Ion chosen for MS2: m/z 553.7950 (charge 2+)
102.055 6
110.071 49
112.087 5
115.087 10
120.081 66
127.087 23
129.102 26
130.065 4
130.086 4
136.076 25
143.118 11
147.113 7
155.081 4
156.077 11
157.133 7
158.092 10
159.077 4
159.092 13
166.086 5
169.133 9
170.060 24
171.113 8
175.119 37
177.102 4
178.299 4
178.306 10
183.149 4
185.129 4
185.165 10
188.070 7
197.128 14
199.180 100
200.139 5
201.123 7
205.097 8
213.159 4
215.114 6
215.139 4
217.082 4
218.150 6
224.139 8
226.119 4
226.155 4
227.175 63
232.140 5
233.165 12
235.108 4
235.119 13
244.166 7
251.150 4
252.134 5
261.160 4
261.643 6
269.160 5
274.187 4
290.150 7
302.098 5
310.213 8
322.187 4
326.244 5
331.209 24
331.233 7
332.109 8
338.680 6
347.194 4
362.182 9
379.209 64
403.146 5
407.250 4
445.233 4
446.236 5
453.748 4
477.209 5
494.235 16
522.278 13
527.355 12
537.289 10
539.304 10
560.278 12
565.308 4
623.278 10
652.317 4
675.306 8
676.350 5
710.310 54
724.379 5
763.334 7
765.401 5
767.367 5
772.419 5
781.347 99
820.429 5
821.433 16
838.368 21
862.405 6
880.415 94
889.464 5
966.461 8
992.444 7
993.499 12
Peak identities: [(175.12, "y1"), (232.14, "y2"), (379.21, "y3"), (494.24, "y4"), (623.28, "y5"), (710.31, "y6"), (781.35, "y7"), (880.42, "y8"), (993.50, "y9"), (227.18, "b2"), (326.24, "b3"), (158.09, "y1-NH3"), (215.11, "y2-NH3"), (362.18, "y3-NH3"), (477.21, "y4-NH3"), (763.33, "y7-H2O"), (862.41, "y8-H2O"), (199.18, "a2"), (143.12, "int(VA-CO)"), (159.08, "int(AS)"), (171.11, "int(VA)"), (177.10, "int(FG-CO)"), (185.17, "int(LV-CO)"), (205.10, "int(FG)"), (213.16, "int(LV)"), (217.08, "int(SE)"), (332.11, "int(SED)"), (403.15, "int(ASED)"), (102.06, "immonium E"), (112.09, "immonium R-NH3"), (120.08, "immonium F")]
Ranking:
1) LLVASEDFGR, 99%
Modified residues: none
Molecular formula: C49H79N13O16
Theoretical neutral mass: 1105.5768 Da
Share of listed intensity explained: 55%
Bonds covered: 9 of 9
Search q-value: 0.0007
Order not fixed by the main ion series: none

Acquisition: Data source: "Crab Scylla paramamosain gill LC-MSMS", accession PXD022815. Sample origin: Scylla paramamosain. The protein sample was treated with trypsin for digestion. These are HCD spectra acquired on Orbitrap Fusion Lumos.